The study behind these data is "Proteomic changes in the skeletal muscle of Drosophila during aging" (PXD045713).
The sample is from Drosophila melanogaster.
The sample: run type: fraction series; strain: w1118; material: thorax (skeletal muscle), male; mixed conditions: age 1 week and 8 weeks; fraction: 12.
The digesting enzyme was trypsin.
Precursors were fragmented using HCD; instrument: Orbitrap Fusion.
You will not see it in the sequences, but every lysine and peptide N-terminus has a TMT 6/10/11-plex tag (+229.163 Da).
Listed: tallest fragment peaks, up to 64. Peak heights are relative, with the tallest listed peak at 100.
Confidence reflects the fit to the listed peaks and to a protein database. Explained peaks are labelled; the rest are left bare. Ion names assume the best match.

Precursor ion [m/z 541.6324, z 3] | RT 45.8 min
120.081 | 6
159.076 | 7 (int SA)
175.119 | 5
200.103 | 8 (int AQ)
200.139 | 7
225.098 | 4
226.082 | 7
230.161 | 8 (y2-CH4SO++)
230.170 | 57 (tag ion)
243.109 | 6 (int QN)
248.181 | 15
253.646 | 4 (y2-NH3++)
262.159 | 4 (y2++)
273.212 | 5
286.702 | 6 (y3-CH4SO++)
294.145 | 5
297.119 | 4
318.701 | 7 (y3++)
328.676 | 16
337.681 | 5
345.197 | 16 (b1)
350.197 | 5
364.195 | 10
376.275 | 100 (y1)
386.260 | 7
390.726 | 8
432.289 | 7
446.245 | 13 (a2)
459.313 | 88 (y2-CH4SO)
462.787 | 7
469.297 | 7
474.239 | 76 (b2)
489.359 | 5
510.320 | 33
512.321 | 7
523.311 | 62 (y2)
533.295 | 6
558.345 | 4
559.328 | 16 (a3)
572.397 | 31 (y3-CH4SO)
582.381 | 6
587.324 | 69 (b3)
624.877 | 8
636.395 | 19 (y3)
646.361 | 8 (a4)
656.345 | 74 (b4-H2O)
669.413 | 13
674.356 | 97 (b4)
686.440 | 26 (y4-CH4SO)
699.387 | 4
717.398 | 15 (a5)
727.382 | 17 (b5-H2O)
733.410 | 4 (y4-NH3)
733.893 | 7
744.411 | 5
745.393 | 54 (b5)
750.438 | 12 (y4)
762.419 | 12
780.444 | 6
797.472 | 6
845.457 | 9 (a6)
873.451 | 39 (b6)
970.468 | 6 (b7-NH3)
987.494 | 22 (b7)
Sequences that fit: {"DEISAQNLM[Oxidation]K": 0.99}
Modified residues: oxidation on M9; Elemental formula: C63[13C]8H121N15[15N]2O23S; Monoisotopic mass: 1621.8751 Da; Intensity explained: 79%; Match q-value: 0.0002; Measured neutral mass: 1621.875 Da